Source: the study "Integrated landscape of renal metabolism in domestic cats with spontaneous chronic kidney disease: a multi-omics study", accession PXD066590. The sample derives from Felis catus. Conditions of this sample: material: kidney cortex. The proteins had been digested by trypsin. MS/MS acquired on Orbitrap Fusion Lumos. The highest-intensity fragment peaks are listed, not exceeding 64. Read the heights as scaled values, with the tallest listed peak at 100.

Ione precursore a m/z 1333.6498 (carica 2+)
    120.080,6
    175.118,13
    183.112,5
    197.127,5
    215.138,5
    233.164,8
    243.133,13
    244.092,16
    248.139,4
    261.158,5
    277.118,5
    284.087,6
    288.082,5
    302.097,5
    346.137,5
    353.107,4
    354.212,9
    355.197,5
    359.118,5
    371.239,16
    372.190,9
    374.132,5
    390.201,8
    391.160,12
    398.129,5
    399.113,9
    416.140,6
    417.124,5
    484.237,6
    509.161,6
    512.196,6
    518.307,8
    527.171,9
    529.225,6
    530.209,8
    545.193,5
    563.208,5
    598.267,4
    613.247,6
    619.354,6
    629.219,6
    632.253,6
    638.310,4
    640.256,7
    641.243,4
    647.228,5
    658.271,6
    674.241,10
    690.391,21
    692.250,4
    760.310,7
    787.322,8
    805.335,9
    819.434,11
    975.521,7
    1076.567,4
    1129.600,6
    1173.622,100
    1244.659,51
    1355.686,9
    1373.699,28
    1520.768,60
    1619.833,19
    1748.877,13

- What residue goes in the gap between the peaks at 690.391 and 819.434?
  The residue mass of glutamate (E) is 129.043, which matches the gap of 129.043.

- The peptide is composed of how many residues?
  The peptide has 24 residues.

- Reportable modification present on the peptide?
  Negative.

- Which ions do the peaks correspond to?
  175.118 (y1); 371.239 (y3); 518.307 (y4); 619.354 (y5); 690.391 (y6); 819.434 (y7); 975.521 (y9); 1076.567 (y10); 1173.622 (y11); 1244.659 (y12); 1373.699 (y13); 1520.768 (y14); 1619.833 (y15); 1748.877 (y16); 243.133 (b2); 530.209 (b5); 658.271 (b6); 805.335 (b7); 354.212 (y3-NH3); 1355.686 (y13-H2O); 512.196 (b5-H2O); 640.256 (b6-H2O); 641.243 (b6-NH3); 787.322 (b7-H2O); 215.138 (a2); 197.127 (internal-PV); 233.164 (internal-FL-CO); 244.092 (internal-DQ); 261.158 (internal-FL); 277.118 (internal-FE); 284.087 (internal-EGD-H2O); 288.082 (internal-GDD); 302.097 (internal-EGD); 355.197 (internal-PTGV); 359.118 (internal-DDQ); 372.190 (internal-FLE-H2O); 390.201 (internal-FLE); 391.160 (internal-DQF); 416.140 (internal-GDDQ); 417.124 (internal-EGDD); 484.237 (internal-PTGVE); 120.080 (Imm-F)

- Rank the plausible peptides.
  LEGDDQFLEVFEAPTGVEATFPVR
Certainty: very strong, 99%

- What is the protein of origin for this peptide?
  Ig-like domain-containing protein (A1BG, A0ABI8APP3), residues 155 to 178.